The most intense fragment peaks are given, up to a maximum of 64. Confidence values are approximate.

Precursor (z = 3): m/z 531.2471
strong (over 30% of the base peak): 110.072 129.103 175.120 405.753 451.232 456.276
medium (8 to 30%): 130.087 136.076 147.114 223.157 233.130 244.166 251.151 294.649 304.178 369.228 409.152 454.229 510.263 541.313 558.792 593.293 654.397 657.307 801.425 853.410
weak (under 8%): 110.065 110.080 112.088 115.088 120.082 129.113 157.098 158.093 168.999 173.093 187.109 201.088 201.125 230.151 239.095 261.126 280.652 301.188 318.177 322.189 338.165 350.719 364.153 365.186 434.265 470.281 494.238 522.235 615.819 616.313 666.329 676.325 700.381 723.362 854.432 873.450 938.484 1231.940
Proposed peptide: HLAEHSPYYEAM[Oxidation]K (confident, 99%)
Modified residues: oxidation on M12; Chemical formula: C71H102N18O22S; Mass error: +3.6 ppm; Explained intensity: 46%; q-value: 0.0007; From protein: Heat shock protein 75 kDa, mitochondrial (TRAP1, Q12931); Species: Homo sapiens
Interpreted peaks: y1 at 147.114 | y3 at 365.186 | b2 at 251.151 | b3 at 322.189 | b4 at 451.232 | b5^2 at 294.649 | b6^2 at 338.165 | y1-H2O at 129.103 | y1-NH3 at 130.087 | y2-CH4SO at 230.151 | y3-CH4SO at 301.188 | y5-CH4SO at 593.293 | y7-CH4SO at 853.410 | b3-H2O at 304.178 | b6-H2O at 657.307 | a2 at 223.157 | internal YEA at 364.153 | imm(H) at 110.072 | imm(Y) at 136.076

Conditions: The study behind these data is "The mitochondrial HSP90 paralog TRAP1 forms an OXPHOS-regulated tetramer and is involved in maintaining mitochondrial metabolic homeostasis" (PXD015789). The sample was obtained from Homo sapiens. The sample: strain: HEK293T; material: mitochondrial lysate pull-down; treatment: bait: TRAP1 wild type. The proteins were cleaved with trypsin. MS instrument: Q Exactive | fragmentation: HCD.